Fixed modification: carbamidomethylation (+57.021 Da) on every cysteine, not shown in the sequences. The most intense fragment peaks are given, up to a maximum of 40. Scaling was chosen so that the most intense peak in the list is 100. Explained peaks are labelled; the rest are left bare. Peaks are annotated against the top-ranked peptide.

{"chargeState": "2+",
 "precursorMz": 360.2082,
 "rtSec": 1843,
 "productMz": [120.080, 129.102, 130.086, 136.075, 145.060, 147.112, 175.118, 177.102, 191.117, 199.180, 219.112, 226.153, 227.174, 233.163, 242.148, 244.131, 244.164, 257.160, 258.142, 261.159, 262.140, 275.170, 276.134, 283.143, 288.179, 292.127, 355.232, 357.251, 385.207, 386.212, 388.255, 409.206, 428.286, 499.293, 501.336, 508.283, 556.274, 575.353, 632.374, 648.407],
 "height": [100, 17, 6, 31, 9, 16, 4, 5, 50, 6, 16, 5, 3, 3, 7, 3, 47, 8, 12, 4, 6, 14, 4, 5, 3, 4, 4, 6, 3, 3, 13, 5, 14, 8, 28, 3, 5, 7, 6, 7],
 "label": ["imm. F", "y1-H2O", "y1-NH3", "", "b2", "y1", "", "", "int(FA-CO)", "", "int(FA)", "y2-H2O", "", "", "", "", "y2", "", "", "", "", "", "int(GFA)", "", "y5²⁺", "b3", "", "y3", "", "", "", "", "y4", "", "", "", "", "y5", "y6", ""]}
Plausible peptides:
1. SGFALPK (high, 99%)
Theoretical neutral mass: 718.4014 Da
Precursor error: +0.7 ppm
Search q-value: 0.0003
Protein: Intersectin-1 (itsn-1, A0A0K3AS36)
Precursor neutral mass: 718.402 Da

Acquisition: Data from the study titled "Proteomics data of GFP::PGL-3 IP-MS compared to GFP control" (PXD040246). The sample is from Caenorhabditis elegans. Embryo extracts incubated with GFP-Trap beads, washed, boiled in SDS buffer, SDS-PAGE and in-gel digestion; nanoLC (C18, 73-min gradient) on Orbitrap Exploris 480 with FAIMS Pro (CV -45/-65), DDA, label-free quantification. The sample: material: embryos; treatment: heat stress (26 °C); extract: GFP-Trap immunoprecipitation. Enzyme used for proteolysis: trypsin. Fragmentation was carried out by HCD, with Orbitrap Exploris 480 as the instrument.